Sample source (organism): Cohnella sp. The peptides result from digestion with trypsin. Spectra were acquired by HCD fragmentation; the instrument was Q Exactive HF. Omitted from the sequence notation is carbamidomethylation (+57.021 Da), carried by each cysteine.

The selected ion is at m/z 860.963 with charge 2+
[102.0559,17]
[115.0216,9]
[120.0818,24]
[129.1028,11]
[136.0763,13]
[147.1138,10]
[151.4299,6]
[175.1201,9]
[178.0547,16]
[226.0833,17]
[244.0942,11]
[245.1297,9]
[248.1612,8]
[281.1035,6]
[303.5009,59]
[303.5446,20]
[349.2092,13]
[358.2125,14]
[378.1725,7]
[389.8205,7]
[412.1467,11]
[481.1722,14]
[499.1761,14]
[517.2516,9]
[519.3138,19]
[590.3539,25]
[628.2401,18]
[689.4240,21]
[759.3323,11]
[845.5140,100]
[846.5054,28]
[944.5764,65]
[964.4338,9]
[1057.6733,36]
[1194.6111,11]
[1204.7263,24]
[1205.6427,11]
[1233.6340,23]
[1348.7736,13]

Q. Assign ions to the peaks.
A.
y1 +K	147.1138
y2 +T	248.1612
y3 +T	349.2092
y5 +GL	519.3138
y6 +A	590.3539
y7 +V	689.4240
y9 +GV	845.5140
y10 +V	944.5764
y11 +L	1057.6733
y12 +F	1204.7263
y14 +GS	1348.7736
b2 +EN	244.0942
y1-H2O	129.1028
b2-H2O	226.0833
b4-H2O	412.1467
b5-H2O	499.1761
b7-H2O	759.3323
a1	102.0559
F immonium	120.0818

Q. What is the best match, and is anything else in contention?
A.
#1 ENEGSFLVGVVAGLTTK [0.99]

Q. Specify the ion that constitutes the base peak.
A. m/z: 845.5140 | Ion: y9 | Description: the last 9 residues (GVVAGLTTK), charge 1+

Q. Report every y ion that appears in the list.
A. y1, y2, y3, y5, y6, y7, y9, y10, y11, y12 and y14.